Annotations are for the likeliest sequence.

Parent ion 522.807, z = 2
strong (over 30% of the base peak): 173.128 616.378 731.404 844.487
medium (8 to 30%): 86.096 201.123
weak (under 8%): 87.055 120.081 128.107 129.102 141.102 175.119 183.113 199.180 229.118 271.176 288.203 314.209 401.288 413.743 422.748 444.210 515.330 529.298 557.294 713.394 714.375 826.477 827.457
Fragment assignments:
175.119  y1
288.203  y2
401.288  y3
515.330  y4
616.378  y5
731.404  y6
844.487  y7
422.748  y7++
201.123  b2
314.209  b3
271.176  y2-NH3
713.394  y6-H2O
714.375  y6-NH3
826.477  y7-H2O
827.457  y7-NH3
413.743  y7-H2O++
183.113  b2-H2O
173.128  a2
229.118  int(ID)
444.210  int(IDTN)
86.096  imm(L/I)
87.055  imm(N)
Peptide call: SIIDTNIIR, probability 0.99
Mods: none
Calculated monoisotopic mass: 1043.5975 Da
Bonds covered: 7 of 8
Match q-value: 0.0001
Precursor neutral mass: 1043.599 Da
Order not fixed by the main ion series: S1-I2

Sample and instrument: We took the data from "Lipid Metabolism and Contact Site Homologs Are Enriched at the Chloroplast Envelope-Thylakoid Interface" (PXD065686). The sample is from Lathyrus oleraceus. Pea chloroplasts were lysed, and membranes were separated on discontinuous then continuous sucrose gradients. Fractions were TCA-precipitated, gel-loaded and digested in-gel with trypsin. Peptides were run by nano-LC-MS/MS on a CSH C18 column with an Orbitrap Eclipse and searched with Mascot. For digestion, trypsin was used. Acquisition instrument: Orbitrap Eclipse.